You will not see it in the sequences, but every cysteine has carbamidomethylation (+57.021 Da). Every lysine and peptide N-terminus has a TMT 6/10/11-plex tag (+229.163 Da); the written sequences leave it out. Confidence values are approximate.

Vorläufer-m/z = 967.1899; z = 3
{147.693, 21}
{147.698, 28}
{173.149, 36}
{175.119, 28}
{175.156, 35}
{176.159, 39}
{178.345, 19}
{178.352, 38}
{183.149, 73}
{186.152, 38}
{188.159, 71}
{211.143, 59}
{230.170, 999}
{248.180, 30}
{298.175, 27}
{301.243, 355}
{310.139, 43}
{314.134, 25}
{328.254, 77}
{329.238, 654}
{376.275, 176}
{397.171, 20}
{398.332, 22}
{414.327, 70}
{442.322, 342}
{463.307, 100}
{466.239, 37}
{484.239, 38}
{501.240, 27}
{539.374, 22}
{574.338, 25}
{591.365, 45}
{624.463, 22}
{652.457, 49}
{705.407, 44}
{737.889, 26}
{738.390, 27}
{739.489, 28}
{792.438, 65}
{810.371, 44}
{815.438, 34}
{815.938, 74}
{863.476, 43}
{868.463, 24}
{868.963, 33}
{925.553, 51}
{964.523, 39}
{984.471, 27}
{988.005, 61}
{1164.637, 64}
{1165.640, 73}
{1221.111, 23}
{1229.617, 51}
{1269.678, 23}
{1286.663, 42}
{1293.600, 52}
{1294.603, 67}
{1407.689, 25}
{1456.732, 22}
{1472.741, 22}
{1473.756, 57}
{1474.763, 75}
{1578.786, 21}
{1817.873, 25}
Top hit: VLPLSADTAGDRPPDSLTASNQSK with an M+1 precursor, probability 0.85
Chemical formula: C118[13C]8H210N32[15N]2O43; Calculated mass: 2897.5500 Da; Backbone bonds with an ion: 15 of 23; Source protein: Cysteine protease ATG4A (ATG4A, Q8WYN0); Taxon: Homo sapiens; Precursor neutral mass: 2898.548 Da (M+1 peak); Order not shown by the fragments: A6-D7, T8-D11, R12-D15, S16-L17
Explained peaks: 183.149 -> internal LP-CO, 211.143 -> internal LP, 230.170 -> cleaved tag, 298.175 -> internal PLS, 301.243 -> a1+, 310.139 -> internal PPD, 329.238 -> b1+, 376.275 -> y1+, 397.171 -> internal PPDS, 414.327 -> a2+, 442.322 -> b2+, 463.307 -> y2+, 466.239 -> internal DRPP, 484.239 -> internal PLSAD, 539.374 -> b3+, 574.338 -> y3-NH3+, 591.365 -> y3+, 624.463 -> a4+, 652.457 -> b4+, 705.407 -> y4+, 739.489 -> b5+, 792.438 -> y5+, 815.438 -> y13++, 815.938 -> y13++ isotope, 863.476 -> y6+, 925.553 -> b7+, 964.523 -> y7+, 1164.637 -> y9+, 1165.640 -> y9+ isotope, 1269.678 -> b11+, 1456.732 -> y12-NH3+

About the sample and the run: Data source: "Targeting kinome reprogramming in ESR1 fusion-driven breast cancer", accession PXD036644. The study covers Homo sapiens and Mus musculus. Cleaved with trypsin. Instrument: LTQ Orbitrap (fragmentation by HCD).